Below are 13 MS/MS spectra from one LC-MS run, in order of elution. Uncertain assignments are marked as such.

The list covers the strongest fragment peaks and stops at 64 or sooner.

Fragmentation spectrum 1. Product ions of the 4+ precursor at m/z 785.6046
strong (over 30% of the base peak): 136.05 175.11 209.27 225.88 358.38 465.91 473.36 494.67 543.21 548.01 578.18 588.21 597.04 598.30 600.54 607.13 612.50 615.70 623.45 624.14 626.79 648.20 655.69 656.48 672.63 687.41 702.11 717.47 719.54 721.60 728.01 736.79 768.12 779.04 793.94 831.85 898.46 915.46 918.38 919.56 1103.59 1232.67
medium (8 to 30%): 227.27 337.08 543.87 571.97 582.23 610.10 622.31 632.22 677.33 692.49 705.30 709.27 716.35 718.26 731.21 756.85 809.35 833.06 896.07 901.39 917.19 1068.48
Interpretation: HAS[+79.9663]VSHNSQGPQNQPEQEGQSDQDIGKR isolated at M+1, tentative / HASVS[+79.9663]HNSQGPQNQPEQEGQSDQDIGKR isolated at M+1, doubtful / HASVSHNS[+79.9663]QGPQNQPEQEGQSDQDIGKR isolated at M+1, doubtful
Source protein: Autophagy-related protein 13 (ATG13, Q06628) | Neutral mass: 3138.389 Da (M+1 peak)
Ion assignments, assuming the first:
175.11 y1
209.27 b2
358.38 b7-98^2+
465.91 b9-98^2+
473.36 y4
716.35 y6
728.01 b14-98^2+
793.94 y14^2+
901.39 y8-17
918.38 y8
919.56 y8 isotope
1068.48 b10-17
1103.59 y10
1232.67 y11

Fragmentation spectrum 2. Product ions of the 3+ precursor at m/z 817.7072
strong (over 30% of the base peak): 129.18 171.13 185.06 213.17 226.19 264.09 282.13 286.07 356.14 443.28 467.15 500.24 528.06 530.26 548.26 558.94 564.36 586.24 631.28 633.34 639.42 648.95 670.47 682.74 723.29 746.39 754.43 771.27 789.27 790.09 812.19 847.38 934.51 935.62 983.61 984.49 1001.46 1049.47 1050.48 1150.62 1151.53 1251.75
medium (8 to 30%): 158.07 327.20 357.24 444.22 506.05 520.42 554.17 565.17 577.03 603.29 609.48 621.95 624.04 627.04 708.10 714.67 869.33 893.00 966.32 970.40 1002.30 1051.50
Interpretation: ETNNSKDPDPTTTDSTDTSPQAK isolated at M+1, confident
Source protein: VPS4-associated protein 1 (VFA1, P40080) | Neutral mass: 2450.100 Da (M+1 peak)
Ion assignments:
129.18 y1-18
327.20 b3-18
443.28 y4
444.22 y4 isotope
530.26 y5
631.28 y6
746.39 y7
789.27 b7
847.38 y8
869.33 b8-17
934.51 y9
935.62 y9 isotope
1001.46 b9
1049.47 y10
1150.62 y11
1151.53 y11 isotope
1251.75 y12

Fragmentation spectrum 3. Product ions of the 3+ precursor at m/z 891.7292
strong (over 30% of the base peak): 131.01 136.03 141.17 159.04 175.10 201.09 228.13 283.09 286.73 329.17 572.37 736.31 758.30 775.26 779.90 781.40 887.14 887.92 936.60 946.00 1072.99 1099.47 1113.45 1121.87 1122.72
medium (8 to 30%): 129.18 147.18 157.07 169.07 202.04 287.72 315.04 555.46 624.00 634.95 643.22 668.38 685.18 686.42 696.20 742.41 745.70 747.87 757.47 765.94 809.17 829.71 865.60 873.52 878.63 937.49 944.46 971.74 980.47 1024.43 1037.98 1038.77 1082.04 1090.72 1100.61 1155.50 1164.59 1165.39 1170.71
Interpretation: SASSPANADTDIQDSSTPSTS[+79.9663]PSGRR isolated at M+1, tentative / SASSPANADTDIQDSST[+79.9663]PSTSPSGRR isolated at M+1, doubtful / SASSPANADTDIQDSSTPST[+79.9663]SPSGRR isolated at M+1, doubtful / SASSPANADTDIQDSSTPS[+79.9663]TSPSGRR isolated at M+1, doubtful
Neutral mass: 2672.166 Da (M+1 peak)
Ion assignments, assuming the first:
131.01 a2
157.07 y1-18
159.04 b2
175.10 y1
228.13 b3-18
286.73 y5^2+
315.04 b4-18
572.37 y5
668.38 b8-18
742.41 y7-98
873.52 b18^2+
936.60 y17^2+
980.47 y19-98^2+
1024.43 y9
1072.99 y21-98^2+
1090.72 b22-18^2+
1099.47 b22^2+
1121.87 y21^2+
1170.71 y22^2+

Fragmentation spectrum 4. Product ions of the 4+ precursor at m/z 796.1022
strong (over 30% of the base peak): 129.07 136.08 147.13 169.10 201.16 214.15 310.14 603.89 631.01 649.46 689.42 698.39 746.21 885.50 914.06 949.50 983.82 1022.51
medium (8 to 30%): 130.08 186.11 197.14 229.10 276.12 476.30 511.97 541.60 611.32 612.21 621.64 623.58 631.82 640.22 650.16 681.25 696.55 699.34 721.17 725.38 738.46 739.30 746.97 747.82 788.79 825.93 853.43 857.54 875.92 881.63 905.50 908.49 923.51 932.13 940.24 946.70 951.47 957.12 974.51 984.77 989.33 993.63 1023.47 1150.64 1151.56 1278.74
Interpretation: VNNNADRC[+57.0215]ENS[+79.9663]SFTNVQQHFQAQTYK isolated at M+1, leaning / VNNNADRC[+57.0215]ENSS[+79.9663]FTNVQQHFQAQTYK isolated at M+1, doubtful / VNNNADRC[+57.0215]ENSSFT[+79.9663]NVQQHFQAQTYK isolated at M+1, doubtful
Source protein: G protein-coupled receptor GPR1 (GPR1, Q12361) | Neutral mass: 3180.380 Da (M+1 peak)
Ion assignments, assuming the first:
129.07 y1-18
136.08 Imm-Y
147.13 y1
186.11 a2
197.14 b2-17
214.15 b2
310.14 y2
511.97 y8^2+
611.32 b6-17
689.42 y11^2+
738.46 y6
853.43 b15-98^2+
885.50 y7
914.06 y15^2+ or y22^3+
1022.51 y8
1023.47 y8 isotope
1150.64 y9
1151.56 y9 isotope
1278.74 y10

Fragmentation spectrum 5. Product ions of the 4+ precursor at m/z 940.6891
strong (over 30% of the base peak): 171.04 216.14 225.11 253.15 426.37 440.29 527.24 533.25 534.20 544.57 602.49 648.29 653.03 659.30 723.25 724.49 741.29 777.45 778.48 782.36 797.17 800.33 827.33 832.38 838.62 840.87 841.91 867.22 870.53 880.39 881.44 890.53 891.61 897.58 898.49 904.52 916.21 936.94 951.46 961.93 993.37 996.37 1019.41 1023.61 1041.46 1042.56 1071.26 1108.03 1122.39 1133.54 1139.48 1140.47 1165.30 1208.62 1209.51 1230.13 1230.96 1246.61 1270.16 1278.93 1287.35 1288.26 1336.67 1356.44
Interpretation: NTSHSITPIHDESTSASRSPEPT[+79.9663]INELEDQMVR isolated at M+1, leaning / NTSHSITPIHDESTSASRS[+79.9663]PEPTINELEDQMVR isolated at M+1, doubtful
Source protein: Protein SIP5 (SIP5, P40210) | Neutral mass: 3758.727 Da (M+1 peak)
Ion assignments, assuming the first:
216.14 b2
527.24 b5
533.25 y4
534.20 y4 isotope
602.49 b11^2+
648.29 y5
741.29 b7
777.45 y6
778.48 y6 isotope
890.53 y7
916.21 precursor-98^4+
951.46 b9
961.93 b18^2+
1019.41 y8
1041.46 y17^2+
1133.54 y9
1246.61 y10

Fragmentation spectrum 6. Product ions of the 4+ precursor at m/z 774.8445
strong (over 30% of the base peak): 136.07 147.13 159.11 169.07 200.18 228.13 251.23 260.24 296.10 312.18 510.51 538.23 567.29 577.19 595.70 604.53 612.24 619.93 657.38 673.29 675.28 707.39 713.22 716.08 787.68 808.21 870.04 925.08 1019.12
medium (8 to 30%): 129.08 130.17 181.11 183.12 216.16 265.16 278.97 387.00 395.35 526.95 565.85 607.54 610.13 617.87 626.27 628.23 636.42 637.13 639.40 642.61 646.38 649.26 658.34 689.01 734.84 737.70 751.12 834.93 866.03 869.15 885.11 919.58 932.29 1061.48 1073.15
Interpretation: NLLTNTPVDYEYES[+79.9663]DAEEEQGDKDIK isolated at M+1, leaning / NLLTNTPVDY[+79.9663]EYESDAEEEQGDKDIK isolated at M+1, doubtful / NLLTNTPVDYEY[+79.9663]ESDAEEEQGDKDIK isolated at M+1, doubtful
Source protein: Ribosome biogenesis protein MAK21 (MAK21, Q12176) | Neutral mass: 3095.349 Da (M+1 peak)
Ion assignments, assuming the first:
129.08 y1-18
136.07 Imm-Y
147.13 y1
200.18 a2
228.13 b2
260.24 y2
639.40 b6-18
657.38 b6
675.28 y6
689.01 y12^2+
869.15 b15-98^2+
1061.48 y9
1073.15 y18-98^2+

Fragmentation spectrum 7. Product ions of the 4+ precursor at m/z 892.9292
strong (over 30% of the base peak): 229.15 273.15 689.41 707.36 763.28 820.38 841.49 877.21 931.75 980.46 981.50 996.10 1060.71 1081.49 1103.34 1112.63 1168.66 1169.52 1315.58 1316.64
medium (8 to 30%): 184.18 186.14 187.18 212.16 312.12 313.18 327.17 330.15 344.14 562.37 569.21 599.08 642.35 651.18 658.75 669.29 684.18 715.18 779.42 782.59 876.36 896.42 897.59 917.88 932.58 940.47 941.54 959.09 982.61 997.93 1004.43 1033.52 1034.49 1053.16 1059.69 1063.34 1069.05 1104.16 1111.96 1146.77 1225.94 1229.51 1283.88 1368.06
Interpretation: NNTMTSAVS[+79.9663]DMLSQQQLNLQHLHNLQQHTR isolated at M+1, tentative / NNTMTS[+79.9663]AVSDMLSQQQLNLQHLHNLQQHTR isolated at M+1, tentative / NNTMTSAVSDMLS[+79.9663]QQQLNLQHLHNLQQHTR isolated at M+1, doubtful
Source protein: Phosphatidylinositol 4,5-bisphosphate-binding protein SLM1 (SLM1, P40485) | Neutral mass: 3567.688 Da (M+1 peak)
Ion assignments, assuming the first:
212.16 b2-17
229.15 b2
312.12 b3-18
313.18 b3-17
330.15 b3
562.37 b5
642.35 y10^2+
669.29 y5
782.59 y6
896.42 y7
897.59 y7 isotope
940.47 y15^2+
1033.52 y8
1059.69 y17-18^2+
1069.05 y17^2+
1111.96 y18^2+
1146.77 y9
1168.66 y19^2+
1283.88 y10

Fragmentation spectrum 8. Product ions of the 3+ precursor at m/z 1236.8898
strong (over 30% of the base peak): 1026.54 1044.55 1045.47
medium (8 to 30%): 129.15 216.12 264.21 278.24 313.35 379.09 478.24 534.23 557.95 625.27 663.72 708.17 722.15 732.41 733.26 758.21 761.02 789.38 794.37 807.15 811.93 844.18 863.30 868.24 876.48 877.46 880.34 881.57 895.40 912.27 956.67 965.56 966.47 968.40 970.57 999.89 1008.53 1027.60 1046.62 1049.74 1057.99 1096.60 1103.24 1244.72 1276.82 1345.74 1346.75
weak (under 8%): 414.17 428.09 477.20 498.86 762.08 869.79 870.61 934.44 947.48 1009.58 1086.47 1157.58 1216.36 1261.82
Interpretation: TNS[+79.9663]PPTT[+79.9663]PSKDEC[+57.0215]GPGTTNFITSIPASGPTNTATK isolated at M+1, doubtful / TNS[+79.9663]PPT[+79.9663]TPSKDEC[+57.0215]GPGTTNFITSIPASGPTNTATK isolated at M+1, doubtful / TNS[+79.9663]PPTTPSKDEC[+57.0215]GPGT[+79.9663]TNFITSIPASGPTNTATK isolated at M+1, doubtful / TNS[+79.9663]PPTTPS[+79.9663]KDEC[+57.0215]GPGTTNFITSIPASGPTNTATK isolated at M+1, doubtful
Neutral mass: 3707.648 Da (M+1 peak)
Ion assignments, assuming the first:
129.15 y1-18
216.12 b2
534.23 y5
732.41 y7
789.38 y8
876.48 y9
877.46 y9 isotope
895.40 b17-98^2+
947.48 y10
1026.54 y11-18
1027.60 y11-18 isotope
1044.55 y11
1045.47 y11 isotope
1157.58 y12
1244.72 y13
1345.74 y14
1346.75 y14 isotope

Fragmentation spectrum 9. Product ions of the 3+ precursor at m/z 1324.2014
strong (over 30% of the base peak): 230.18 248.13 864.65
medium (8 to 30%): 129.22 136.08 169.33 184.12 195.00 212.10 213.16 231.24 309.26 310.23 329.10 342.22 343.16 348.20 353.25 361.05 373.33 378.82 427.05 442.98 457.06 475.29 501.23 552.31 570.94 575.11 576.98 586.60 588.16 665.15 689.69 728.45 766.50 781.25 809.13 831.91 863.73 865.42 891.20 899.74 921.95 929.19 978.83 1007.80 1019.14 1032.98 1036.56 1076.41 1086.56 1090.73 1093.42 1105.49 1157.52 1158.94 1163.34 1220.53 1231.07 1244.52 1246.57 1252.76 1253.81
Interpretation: NNDDDDDDS[+79.9663]YDEYEDDVEPVN[+0.9840]DLNRDSQLNITK, doubtful / NN[+0.9840]DDDDDDS[+79.9663]YDEYEDDVEPVNDLNRDSQLNITK, doubtful / NNDDDDDDS[+79.9663]YDEYEDDVEPVNDLN[+0.9840]RDSQLNITK, doubtful / NNDDDDDDS[+79.9663]YDEYEDDVEPVNDLNRDSQLNITK isolated at M+1, doubtful
Neutral mass: 3969.582 Da
Ion assignments, assuming the first:
136.08 Imm-Y
212.10 b2-17
230.18 b4^2+ or y2-18
248.13 y2
343.16 y3-18
361.05 y3
475.29 y4
766.50 y13^2+ or y20-18^3+
864.65 y15^2+
929.19 y16^2+
978.83 y17^2+
1093.42 y19^2+
1220.53 b20^2+

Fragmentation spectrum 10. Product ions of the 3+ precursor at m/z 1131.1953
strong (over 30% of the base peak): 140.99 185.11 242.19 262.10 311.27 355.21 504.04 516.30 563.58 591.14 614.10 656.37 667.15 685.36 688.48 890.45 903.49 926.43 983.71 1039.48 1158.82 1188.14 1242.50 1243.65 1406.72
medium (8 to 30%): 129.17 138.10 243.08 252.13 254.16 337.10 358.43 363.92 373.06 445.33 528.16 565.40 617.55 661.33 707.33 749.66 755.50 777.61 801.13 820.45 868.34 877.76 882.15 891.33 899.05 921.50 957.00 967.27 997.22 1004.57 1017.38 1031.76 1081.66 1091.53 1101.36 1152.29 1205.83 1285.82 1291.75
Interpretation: AAS[+79.9663]DQNKSTDELPSSTAMANSNSITTALLESR isolated at M+1, tentative / AASDQNKS[+79.9663]TDELPSSTAMANSNSITTALLESR isolated at M+1, doubtful / AASDQNKST[+79.9663]DELPSSTAMANSNSITTALLESR isolated at M+1, doubtful
Neutral mass: 3390.564 Da (M+1 peak)
Ion assignments, assuming the first:
262.10 y2
373.06 y3-18
504.04 y4
565.40 b11-98^2+
614.10 b11^2+
617.55 y5
667.15 b6
688.48 y6
882.15 b8
890.45 y8
891.33 y8 isotope
1291.75 y12

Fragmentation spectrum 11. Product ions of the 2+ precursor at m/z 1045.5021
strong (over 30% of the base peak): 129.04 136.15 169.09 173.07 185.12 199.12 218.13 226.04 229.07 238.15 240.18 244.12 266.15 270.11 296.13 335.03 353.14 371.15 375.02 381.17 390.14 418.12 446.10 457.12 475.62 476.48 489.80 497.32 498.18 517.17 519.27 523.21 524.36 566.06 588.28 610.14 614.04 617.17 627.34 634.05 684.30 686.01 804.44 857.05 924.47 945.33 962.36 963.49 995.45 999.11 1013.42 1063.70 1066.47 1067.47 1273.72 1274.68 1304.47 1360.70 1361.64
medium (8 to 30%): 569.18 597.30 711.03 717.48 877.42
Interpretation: YDS[+79.9663]PVSSPITSASELGSIAK isolated at M+1, fairly confident
Source protein: Bud neck protein 5 (BNI5, P53890) | Neutral mass: 2088.990 Da (M+1 peak)
Ion assignments:
129.04 y1-18
218.13 y2
418.12 a3 or y4
446.10 b3
588.28 y6
711.03 b6-18
717.48 y7
804.44 y8
962.36 y10
963.49 y10 isotope
1063.70 y11
1273.72 y13
1274.68 y13 isotope
1360.70 y14
1361.64 y14 isotope

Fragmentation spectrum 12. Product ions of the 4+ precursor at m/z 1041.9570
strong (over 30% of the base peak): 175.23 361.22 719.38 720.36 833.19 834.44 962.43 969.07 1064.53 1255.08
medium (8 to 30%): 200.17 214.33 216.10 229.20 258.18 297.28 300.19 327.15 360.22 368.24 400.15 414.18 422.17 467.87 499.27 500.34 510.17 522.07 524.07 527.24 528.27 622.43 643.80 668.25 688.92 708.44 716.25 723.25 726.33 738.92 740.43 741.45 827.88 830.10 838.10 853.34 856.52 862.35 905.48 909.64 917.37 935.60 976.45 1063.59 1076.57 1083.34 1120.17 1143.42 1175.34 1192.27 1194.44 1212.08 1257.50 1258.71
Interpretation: NANNIVNIVSDAGANDTSNNETNN[+0.9840]GNDDNETENPNFWR, tentative / NANNIVNIVSDAGANDTSNNETNNGN[+0.9840]DDNETENPNFWR, doubtful / NANNIVNIVSDAGAN[+0.9840]DTSNNETNNGNDDNETENPNFWR, doubtful / NANNIVNIVSDAGANDTSNNETN[+0.9840]NGNDDNETENPNFWR, doubtful
Neutral mass: 4163.799 Da
Ion assignments, assuming the first:
175.23 y1
300.19 b3
360.22 y5^2+
361.22 y2
414.18 b4
499.27 a5
527.24 b5
622.43 y4
719.38 y5
720.36 y5 isotope
740.43 b7
853.34 b8
962.43 y7
969.07 y16^2+
1063.59 y8
1064.53 b21^2+

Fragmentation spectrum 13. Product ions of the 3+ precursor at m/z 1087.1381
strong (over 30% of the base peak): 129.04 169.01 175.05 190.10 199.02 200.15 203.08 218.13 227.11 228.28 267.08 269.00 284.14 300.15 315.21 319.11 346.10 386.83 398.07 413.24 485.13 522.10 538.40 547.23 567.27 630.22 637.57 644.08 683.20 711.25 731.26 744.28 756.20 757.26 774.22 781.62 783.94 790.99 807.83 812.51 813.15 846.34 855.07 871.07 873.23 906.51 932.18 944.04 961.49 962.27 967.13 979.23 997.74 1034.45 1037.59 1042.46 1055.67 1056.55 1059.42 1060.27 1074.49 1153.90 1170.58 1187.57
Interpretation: IIGINNTESIDEDDDDDVLLDDS[+79.9663]DNNTAK isolated at M+1, confident
Source protein: Pre-rRNA-processing protein PNO1 (PNO1, Q99216) | Neutral mass: 3258.392 Da (M+1 peak)
Ion assignments:
129.04 y1-18
218.13 y2
227.11 b2
284.14 b3
319.11 y3
547.23 y5
731.26 y7-98
807.83 y14^2+
846.34 y8-98
1059.42 y9
1060.27 y9 isotope
1170.58 b11

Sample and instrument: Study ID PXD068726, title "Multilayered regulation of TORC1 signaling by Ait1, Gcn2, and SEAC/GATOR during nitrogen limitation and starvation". Origin (species): Saccharomyces cerevisiae. Proteins reduced/alkylated (TCEP, iodoacetamide), digested with LysC then trypsin, C18 desalted, phosphopeptides enriched with Ti(IV)-IMAC (flow-through kept for total protein); label-free LC-MS/MS on Orbitrap Fusion Lumos. The protease here was trypsin. Acquisition instrument: Orbitrap Fusion Lumos. Fragment tolerance: 0.5 m/z.